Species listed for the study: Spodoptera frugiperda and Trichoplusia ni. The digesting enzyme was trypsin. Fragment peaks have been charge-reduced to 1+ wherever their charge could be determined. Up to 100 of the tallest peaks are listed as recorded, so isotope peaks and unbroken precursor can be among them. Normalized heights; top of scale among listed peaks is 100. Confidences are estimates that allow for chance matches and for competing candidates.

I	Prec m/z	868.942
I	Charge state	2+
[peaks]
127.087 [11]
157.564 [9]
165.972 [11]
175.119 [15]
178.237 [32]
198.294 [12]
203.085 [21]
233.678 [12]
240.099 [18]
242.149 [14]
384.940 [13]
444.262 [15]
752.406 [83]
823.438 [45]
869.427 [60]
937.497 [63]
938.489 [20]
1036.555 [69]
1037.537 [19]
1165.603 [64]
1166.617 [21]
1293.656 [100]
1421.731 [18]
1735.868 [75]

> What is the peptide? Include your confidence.
AMIQQEVNAPVYFAR
Conf.: confident, 99%
Lower-ranked matches: none close

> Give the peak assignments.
{"175.119": "y1", "752.406": "y6", "823.438": "y7", "937.497": "y8", "1036.555": "y9", "1165.603": "y10", "1293.656": "y11", "1421.731": "y12", "203.085": "b2", "242.149": "int IQ"}

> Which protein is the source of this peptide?
BOS complex subunit NCLN (LOC113502579, A0A7E5WIN3, Trichoplusia ni), residues 129 to 143.